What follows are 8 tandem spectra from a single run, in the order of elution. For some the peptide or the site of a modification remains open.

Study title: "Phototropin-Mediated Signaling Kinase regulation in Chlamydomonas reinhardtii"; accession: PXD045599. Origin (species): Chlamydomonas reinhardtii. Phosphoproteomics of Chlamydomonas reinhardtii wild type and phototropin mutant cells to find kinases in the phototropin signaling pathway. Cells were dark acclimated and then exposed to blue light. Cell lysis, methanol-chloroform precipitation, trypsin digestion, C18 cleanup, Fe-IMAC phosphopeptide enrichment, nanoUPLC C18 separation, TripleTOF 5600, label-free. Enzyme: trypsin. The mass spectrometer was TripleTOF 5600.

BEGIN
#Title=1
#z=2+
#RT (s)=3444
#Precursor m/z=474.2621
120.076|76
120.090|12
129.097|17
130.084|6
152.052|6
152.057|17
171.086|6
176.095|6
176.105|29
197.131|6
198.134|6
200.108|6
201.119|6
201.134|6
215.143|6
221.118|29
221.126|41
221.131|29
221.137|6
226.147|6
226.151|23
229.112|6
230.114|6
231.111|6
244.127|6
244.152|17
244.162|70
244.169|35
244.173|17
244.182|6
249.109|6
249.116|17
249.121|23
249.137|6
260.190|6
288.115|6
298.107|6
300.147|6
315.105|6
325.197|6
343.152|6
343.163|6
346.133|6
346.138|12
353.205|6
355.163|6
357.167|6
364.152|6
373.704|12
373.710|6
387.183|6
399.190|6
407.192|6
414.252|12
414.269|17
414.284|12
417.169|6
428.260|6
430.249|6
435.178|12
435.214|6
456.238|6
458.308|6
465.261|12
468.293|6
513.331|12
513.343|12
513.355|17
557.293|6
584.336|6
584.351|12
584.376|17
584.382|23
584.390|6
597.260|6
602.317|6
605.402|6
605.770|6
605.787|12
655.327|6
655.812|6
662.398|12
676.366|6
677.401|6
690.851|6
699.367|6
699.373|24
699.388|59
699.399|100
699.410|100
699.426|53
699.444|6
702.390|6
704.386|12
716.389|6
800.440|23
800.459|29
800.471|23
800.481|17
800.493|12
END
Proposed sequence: FTDAVGLPK
How sure: 99%
Fragment annotation:
  699.399 y7
  244.169 y2
  221.131 a2
  800.459 y8
  249.121 b2
  414.269 y4
  584.376 y6
  346.138 b3-H2O
  465.261 p-H2O 2+
  513.343 y5
  130.084 y1-NH3
  231.111 b2-H2O
  343.163 int(DAVG)
  364.152 b3
  417.169 b4-H2O

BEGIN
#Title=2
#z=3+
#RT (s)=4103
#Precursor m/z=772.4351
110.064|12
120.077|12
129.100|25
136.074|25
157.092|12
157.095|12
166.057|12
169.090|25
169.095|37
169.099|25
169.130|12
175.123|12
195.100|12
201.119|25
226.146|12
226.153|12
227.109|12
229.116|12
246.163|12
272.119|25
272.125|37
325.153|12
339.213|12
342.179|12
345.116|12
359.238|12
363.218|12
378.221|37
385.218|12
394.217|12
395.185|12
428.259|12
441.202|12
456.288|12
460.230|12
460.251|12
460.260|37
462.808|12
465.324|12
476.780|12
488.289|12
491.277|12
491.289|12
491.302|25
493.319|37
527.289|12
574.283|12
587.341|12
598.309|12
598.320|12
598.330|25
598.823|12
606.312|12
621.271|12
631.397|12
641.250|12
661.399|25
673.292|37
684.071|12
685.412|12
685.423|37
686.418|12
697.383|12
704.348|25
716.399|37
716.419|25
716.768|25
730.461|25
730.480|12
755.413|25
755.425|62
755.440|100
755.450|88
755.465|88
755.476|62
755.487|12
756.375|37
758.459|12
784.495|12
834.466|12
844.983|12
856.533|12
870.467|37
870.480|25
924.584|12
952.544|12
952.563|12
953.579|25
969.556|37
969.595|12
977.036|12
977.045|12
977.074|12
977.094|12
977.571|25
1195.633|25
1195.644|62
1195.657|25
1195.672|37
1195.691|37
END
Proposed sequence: PAPPPPAPKPAVPEVDPAVELAR
How sure: 90%
Fragment annotation:
  755.440 y7
  378.221 y7 2+
  460.260 b5
  716.399 y21 3+
  870.467 y8
  969.556 y9
  169.099 b2
  1195.633 y11
  359.238 y3
  488.289 y4
  587.341 y5
  598.320 y11 2+
  598.823 y11 2+ isotope
  977.045 y19 2+

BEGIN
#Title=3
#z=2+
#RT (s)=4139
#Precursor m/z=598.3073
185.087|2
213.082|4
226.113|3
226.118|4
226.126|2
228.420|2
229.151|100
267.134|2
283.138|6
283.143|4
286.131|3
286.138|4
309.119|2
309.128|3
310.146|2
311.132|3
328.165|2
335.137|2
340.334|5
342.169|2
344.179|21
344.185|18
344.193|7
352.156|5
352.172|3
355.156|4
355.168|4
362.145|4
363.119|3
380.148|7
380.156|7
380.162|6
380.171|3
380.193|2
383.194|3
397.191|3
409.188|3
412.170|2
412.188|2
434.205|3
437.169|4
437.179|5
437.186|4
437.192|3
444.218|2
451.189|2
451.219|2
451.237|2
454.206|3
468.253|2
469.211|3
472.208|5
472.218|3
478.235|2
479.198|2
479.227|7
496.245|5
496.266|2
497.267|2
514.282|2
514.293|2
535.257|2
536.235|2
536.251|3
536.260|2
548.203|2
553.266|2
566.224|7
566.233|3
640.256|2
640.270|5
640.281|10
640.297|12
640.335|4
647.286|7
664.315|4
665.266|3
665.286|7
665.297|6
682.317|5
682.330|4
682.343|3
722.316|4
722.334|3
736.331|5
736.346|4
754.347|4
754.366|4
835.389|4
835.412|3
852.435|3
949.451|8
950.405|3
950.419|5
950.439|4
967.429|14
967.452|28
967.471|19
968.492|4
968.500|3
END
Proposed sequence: VNGGPAGEGLDPL
How sure: 99%
Fragment annotation:
  229.151 y2
  967.452 b11
  344.179 y3
  949.451 b11-H2O
  479.227 b6-NH3
  665.286 b8-NH3
  283.138 int(GGPA)
  496.245 b6
  682.317 b8
  950.419 b11-NH3
  286.138 int(GLD)
  355.156 int(PAGE)
  664.315 b8-H2O
  226.118 int(GPA)
  722.316 b9-NH3
  835.389 b10-NH3
  311.132 b4-NH3
  536.251 b7-NH3
  682.343 y7-H2O
  852.435 b10
  310.146 b4-H2O
  328.165 b4
  468.253 a6
  478.235 b6-H2O
  496.266 y5-H2O
  514.282 y5
  535.257 b7-H2O
  553.266 b7

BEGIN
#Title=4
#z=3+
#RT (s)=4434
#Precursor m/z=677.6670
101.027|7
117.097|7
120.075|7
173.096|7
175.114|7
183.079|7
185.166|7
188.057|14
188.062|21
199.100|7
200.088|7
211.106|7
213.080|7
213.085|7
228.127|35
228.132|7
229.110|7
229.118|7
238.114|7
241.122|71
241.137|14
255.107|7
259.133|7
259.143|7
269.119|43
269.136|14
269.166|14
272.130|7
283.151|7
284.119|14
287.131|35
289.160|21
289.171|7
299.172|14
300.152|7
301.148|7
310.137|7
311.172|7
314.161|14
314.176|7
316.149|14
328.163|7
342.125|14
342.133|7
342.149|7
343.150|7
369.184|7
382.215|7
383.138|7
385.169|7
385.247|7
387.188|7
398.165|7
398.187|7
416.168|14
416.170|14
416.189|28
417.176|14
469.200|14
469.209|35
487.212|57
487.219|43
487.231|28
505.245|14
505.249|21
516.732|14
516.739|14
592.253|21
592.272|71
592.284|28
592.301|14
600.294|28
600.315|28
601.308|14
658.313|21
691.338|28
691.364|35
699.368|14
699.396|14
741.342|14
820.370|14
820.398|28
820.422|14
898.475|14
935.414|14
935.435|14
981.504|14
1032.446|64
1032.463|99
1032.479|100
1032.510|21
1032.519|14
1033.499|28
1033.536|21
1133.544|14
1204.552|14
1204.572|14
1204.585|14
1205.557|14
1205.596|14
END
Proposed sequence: [+43.0058]-GSVEAIVQATPDEVSSENR
How sure: 85%
Fragment annotation:
  1032.463 y9
  592.272 y5
  487.212 b5
  287.131 b3
  487.231 y4-H2O
  600.294 b6
  691.338 y6
  289.160 y2
  299.172 int(VQA)
  316.149 int(SVE)
  416.170 b4
  469.200 b5-H2O
  505.245 y4
  516.732 y9 2+
  699.368 b7
  820.370 y7
  898.475 b9
  935.414 y8
  981.504 b10-H2O
  1204.552 y11
  1205.557 y11 isotope
  259.143 a3
  272.130 y2-NH3
  301.148 int(QAT)
  385.169 int(ATPD)
  387.188 int(SVEA)
  398.165 b4-H2O

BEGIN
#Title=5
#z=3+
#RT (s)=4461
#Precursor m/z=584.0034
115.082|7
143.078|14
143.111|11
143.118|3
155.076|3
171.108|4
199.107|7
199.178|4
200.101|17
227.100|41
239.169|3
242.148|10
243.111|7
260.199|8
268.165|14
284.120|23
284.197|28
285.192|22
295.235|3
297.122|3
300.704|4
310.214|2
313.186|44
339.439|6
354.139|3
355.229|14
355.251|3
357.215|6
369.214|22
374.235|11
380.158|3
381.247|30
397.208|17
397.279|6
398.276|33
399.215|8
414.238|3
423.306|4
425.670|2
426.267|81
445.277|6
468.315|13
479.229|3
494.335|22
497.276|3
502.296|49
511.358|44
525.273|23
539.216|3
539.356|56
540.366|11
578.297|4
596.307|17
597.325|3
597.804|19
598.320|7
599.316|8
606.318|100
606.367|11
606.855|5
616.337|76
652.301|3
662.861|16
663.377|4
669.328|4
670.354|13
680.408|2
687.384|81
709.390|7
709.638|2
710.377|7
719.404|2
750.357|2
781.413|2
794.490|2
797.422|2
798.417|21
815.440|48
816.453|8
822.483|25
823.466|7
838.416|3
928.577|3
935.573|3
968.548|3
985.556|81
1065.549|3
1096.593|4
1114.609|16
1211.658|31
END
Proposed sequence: AAGILIPEGLQANGANIK
How sure: 99%
Fragment annotation:
  606.318 y12 2+
  426.267 b5
  985.556 y10
  687.384 y7
  616.337 y6
  539.356 b6
  502.296 y5
  815.440 y8
  511.358 a6
  313.186 b4
  398.276 a5
  1211.658 y12
  284.197 int(GIL)
  822.483 b9
  285.192 a4
  798.417 y8-NH3
  597.804 y12-NH3 2+
  200.101 b3
  397.208 int(IPEG)
  596.307 int(PEGLQA)
  662.861 y13 2+
  670.354 y7-NH3
  374.235 y3
  242.148 int(LQ)
  260.199 y2
  599.316 y6-NH3
  357.215 y3-NH3
  397.279 int(GILI)
  445.277 y4
  1096.593 y11-H2O
  597.325 y12-H2O 2+
  935.573 b10
  719.404 y14 2+

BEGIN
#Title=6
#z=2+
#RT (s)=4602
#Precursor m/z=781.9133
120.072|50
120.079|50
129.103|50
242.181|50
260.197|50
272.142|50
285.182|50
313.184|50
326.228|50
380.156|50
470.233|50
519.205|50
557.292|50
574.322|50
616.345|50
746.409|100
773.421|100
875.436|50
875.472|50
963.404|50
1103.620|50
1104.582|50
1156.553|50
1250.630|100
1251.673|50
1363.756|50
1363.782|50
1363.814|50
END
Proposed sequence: QALFDLEATNAELK
How sure: 90%
Fragment annotation:
  746.409 y7
  1250.630 y11
  120.079 imm F
  129.103 y1-H2O
  260.197 y2
  313.184 b3
  557.292 y5-NH3
  574.322 y5
  875.436 y8
  1156.553 b11-H2O

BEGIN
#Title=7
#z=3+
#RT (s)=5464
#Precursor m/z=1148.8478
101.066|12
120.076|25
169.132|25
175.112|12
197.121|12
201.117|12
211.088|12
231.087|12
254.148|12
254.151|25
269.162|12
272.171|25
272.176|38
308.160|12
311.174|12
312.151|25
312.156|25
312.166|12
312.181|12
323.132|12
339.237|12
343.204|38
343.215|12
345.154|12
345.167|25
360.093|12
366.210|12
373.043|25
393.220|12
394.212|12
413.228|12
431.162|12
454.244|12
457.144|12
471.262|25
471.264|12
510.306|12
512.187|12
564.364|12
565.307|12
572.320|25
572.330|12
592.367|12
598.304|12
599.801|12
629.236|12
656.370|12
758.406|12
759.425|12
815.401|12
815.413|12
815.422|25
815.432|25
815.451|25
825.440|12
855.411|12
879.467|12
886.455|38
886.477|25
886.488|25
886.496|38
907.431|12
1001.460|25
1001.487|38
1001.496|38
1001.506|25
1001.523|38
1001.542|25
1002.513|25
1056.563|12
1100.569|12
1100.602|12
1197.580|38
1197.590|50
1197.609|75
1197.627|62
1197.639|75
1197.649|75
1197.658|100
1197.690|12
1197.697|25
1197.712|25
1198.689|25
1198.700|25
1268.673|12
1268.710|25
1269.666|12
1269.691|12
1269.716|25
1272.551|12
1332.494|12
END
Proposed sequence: FS[+79.9663]QPVGLASWADDEDDDFTAPVDAGWTQAPR
How sure: 75%
Next best: FSQPVGLAS[+79.9663]WADDEDDDFTAPVDAGWTQAPR - 15%
The fragments leave the site open.
Fragment annotation, taking the likeliest candidate:
  1197.609 y11
  343.204 y3
  886.455 y8
  1001.487 y9
  272.171 y2
  572.320 y5
  1001.460 y28 3+
  345.154 b3-H3PO4
  454.244 y4-NH3
  471.264 y4
  598.304 b6-H3PO4
  758.406 y6
  815.413 y7
  1100.569 y10

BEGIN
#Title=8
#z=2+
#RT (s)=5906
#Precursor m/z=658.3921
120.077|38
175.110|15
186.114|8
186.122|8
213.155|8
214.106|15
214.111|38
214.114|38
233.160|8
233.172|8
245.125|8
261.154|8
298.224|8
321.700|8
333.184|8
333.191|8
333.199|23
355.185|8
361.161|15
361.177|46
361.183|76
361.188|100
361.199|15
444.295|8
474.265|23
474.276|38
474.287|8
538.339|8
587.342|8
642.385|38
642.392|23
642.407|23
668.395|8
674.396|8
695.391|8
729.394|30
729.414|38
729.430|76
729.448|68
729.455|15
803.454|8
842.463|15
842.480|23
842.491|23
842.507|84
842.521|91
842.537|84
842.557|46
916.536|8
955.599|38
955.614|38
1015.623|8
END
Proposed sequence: [+43.0058]-GLFIISPTGVLR
How sure: 40%
Fragment annotation:
  361.188 b3
  842.507 y8
  729.430 y7
  474.276 b4
  955.599 y9
  642.392 y6
  186.122 a2
  321.700 y6 2+
  333.191 a3
  444.295 y4
  674.396 b6